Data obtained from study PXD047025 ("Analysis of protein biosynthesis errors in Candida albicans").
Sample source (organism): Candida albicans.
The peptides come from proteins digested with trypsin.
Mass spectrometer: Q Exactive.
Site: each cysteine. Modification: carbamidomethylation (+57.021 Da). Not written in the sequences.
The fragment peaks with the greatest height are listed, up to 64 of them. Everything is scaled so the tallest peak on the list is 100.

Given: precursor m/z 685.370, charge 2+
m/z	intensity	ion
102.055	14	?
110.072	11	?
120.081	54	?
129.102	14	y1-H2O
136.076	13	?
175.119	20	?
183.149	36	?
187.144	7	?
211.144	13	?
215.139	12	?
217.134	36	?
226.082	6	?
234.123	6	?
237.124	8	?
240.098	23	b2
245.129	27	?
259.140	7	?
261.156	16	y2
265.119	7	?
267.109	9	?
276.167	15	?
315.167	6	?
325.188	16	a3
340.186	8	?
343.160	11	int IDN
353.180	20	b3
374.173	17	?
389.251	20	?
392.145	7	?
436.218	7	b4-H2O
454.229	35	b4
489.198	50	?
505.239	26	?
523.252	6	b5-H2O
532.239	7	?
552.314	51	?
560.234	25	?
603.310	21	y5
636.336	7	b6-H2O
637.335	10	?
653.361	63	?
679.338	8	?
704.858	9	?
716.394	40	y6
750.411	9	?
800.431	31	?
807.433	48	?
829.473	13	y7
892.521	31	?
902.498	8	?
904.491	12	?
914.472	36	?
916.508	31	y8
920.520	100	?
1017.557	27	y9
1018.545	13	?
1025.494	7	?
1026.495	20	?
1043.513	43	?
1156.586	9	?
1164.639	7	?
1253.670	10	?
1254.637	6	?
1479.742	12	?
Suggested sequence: [Gln->pyro-Glu]-QQITSIIDNLNK (0.99)
Share of listed intensity explained: 22%
Backbone bonds with an ion: 7 of 11
Protein match: Triosephosphate isomerase (TPI1, Q9P940)
Location: 18-29
Measured neutral mass: 1368.725 Da
Order not fixed by the main ion series: Q1-Q2, D8-L10, N11-K12
Likely interfering peptide: KLEHELGIPFEDAPIENFTYLTR, 4+, precursor 683.85. Ions: 175.12 -> y1 | 276.17 -> y2 | 389.25 -> y3 | 552.31 -> y4 | 637.34 -> b5 | 653.36 -> y5 | 750.41 -> b6 | 800.43 -> y6 | 807.43 -> b7 | 914.47 -> y7 | 920.52 -> b8 | 1043.51 -> y8 | 1164.64 -> b10 | 1479.74 -> b13